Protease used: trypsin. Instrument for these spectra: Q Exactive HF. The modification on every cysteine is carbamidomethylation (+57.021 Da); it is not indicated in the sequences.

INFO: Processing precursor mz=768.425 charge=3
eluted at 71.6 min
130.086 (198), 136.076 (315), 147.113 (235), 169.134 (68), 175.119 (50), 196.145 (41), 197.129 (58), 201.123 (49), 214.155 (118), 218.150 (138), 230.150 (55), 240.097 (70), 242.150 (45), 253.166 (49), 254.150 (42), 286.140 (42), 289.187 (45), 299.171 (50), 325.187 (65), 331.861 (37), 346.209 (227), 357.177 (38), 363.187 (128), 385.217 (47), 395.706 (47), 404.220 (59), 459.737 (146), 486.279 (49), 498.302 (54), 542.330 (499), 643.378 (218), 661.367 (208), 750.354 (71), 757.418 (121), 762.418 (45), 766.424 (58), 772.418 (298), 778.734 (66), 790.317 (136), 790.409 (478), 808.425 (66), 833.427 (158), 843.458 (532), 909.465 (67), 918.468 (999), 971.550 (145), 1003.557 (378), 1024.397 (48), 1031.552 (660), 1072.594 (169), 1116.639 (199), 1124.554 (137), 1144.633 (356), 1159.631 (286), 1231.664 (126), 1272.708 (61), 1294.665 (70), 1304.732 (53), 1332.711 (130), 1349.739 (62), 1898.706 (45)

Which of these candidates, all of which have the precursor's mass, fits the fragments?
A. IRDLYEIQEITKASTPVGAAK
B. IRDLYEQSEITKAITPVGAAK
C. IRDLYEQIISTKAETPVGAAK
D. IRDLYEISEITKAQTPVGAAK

It's C: IRDLYEQIISTKAETPVGAAK. Ion types: b and y; matched: 14 for A, 14 for B, 25 for C and 12 for D.

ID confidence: firm
Assignments: 130.086 -> y1-NH3 | 136.076 -> imm Y | 147.113 -> y1 | 169.134 -> internal PV-CO | 197.129 -> internal PV | 201.123 -> y2-NH3 | 214.155 -> internal QI-CO | 218.150 -> y2 | 230.150 -> internal TK | 242.150 -> internal QI | 253.166 -> b2-NH3 | 254.150 -> internal PVG | 289.187 -> y3 | 299.171 -> internal VGAA | 325.187 -> internal PVGA | 346.209 -> y4 | 385.217 -> b3 | 395.706 -> b6 2+ | 459.737 -> b7 2+ | 486.279 -> y10 2+ | 498.302 -> b4 | 542.330 -> y6 | 643.378 -> y7 | 661.367 -> b5 | 762.418 -> p-H2O 3+ | 766.424 -> b13 2+ | 772.418 -> y8 | 790.409 -> b6 | 843.458 -> y9 | 918.468 -> b7 | 971.550 -> y10 | 1003.557 -> a8 | 1031.552 -> b8 | 1072.594 -> y11 | 1116.639 -> a9 | 1144.633 -> b9 | 1159.631 -> y12 | 1231.664 -> b10 | 1272.708 -> y13 | 1332.711 -> b11